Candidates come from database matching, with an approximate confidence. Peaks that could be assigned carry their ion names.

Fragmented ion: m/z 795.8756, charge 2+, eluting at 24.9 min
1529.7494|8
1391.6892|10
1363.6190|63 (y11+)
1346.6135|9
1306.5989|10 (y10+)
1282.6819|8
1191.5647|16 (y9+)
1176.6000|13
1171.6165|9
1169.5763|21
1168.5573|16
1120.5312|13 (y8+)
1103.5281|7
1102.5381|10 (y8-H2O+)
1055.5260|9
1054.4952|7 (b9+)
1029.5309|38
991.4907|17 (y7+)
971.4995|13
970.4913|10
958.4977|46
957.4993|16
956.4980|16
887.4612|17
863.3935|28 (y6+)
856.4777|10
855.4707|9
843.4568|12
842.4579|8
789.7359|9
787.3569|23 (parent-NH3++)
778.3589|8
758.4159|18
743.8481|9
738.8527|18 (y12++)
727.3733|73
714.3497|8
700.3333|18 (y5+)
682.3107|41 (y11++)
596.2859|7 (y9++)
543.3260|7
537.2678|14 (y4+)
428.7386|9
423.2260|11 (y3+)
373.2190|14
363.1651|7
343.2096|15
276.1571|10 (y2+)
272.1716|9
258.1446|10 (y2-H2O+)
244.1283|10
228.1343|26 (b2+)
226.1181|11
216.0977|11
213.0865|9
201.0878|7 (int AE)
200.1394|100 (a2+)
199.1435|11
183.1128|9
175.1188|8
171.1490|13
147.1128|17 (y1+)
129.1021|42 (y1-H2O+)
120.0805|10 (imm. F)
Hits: {"NIGDAEKYYNFEK": "very strong, 99%"}
Modified residues: none | Formula: C72H103N17O24 | Calculated monoisotopic mass: 1589.7362 Da | Explained intensity: 47% | Bonds covered: 12 of 12 | Protein: alpha-L-fucosidase (Amuc_0392, B2UNB9) | Location: 219-231 | Order taken from the database: none
Another precursor seems to contribute: VVTNFAAESQGITPR [z=2] - 175.1188: y1+, 199.1435: b2+, 272.1716: y2+, 373.2190: y3+, 543.3260: y5+, 758.4159: y7+, 887.4612: y8+, 958.4977: y9+, 1029.5309: y10+, 1176.6000: y11+, 1391.6892: y13+

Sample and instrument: Sample source (organism): Akkermansia muciniphila ATCC BAA-835. The sample: strain: MucT (ATCC BAA-835); material: cells; medium: basal medium; treatment: vehicle control; time: 12 h. The protease here was trypsin. Instrument: Orbitrap Exploris 480; fragmentation: HCD.